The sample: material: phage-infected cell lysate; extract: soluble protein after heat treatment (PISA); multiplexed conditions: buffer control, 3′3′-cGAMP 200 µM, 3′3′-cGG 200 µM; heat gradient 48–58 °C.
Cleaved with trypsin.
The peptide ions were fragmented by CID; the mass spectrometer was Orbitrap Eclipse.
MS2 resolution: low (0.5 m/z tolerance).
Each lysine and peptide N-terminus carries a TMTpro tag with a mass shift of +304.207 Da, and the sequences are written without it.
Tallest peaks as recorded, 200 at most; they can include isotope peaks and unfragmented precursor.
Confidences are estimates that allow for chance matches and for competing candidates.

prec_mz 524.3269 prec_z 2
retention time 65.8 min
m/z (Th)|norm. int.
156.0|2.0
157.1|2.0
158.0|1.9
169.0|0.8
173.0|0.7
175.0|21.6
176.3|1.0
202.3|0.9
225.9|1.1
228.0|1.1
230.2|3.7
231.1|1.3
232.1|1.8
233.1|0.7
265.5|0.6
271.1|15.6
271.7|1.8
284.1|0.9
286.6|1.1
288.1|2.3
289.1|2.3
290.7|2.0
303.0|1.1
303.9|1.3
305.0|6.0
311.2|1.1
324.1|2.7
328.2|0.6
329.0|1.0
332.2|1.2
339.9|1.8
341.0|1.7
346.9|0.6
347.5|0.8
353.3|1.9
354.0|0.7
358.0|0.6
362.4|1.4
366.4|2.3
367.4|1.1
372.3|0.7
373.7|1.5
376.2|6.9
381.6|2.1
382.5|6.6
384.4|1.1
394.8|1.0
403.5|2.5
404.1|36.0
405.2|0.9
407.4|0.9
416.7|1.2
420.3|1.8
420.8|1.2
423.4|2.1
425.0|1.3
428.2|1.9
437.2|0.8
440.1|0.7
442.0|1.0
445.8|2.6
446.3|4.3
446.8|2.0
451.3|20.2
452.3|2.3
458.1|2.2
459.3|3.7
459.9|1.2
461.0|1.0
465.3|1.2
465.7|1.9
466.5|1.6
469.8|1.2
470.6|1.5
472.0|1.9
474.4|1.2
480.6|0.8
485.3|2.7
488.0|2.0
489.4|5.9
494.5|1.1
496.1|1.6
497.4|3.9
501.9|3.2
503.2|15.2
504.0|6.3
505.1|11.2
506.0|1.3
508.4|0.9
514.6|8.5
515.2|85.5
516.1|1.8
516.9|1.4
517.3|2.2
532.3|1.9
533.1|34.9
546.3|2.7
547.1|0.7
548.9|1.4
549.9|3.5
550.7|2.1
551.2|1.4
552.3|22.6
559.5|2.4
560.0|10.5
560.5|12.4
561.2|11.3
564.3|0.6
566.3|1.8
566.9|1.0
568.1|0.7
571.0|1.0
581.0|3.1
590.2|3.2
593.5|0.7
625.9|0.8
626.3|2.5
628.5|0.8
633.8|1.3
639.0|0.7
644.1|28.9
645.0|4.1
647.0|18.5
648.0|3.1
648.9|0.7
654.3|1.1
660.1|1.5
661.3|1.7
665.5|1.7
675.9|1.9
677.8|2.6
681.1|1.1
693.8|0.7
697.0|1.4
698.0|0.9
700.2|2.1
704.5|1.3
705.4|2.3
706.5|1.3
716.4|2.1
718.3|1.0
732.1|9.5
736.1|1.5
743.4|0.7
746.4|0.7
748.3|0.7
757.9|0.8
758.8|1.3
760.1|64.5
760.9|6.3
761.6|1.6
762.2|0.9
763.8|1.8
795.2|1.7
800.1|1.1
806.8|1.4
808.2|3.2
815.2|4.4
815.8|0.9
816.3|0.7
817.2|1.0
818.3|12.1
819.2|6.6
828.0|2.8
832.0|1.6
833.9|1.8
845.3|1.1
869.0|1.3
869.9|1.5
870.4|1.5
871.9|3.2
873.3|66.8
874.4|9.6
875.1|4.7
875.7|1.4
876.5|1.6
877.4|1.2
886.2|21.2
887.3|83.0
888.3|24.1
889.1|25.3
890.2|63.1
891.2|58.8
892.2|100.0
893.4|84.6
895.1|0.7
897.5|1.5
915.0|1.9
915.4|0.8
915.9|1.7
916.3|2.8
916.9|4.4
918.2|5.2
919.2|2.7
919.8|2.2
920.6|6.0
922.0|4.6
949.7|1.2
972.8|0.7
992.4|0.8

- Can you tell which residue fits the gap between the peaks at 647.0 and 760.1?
  The observed gap, 113.1, agrees with the residue mass of leucine or isoleucine (L/I), 113.1.

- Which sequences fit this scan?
  VEGGIIR (high)

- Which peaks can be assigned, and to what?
  175.0 is y1; 271.1 is y2-NH3; 288.1 is y2; 376.2 is a1; 404.1 is b1; 405.2 is b1 M+1; 458.1 is y4; 505.1 is a2; 533.1 is b2; 590.2 is b3; 644.1 is y6; 645.0 is y6 M+1; 647.0 is b4; 648.0 is b4 M+1; 760.1 is b5; 760.9 is b5 M+1; 873.3 is b6; 874.4 is b6 M+1

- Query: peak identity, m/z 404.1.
  The ion b1 accounts for m/z 404.1: the first residue (V), charge 1+.

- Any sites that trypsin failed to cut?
  No.

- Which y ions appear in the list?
  y1, y2, y4 and y6.

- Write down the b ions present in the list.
  b1, b2, b3, b4, b5 and b6.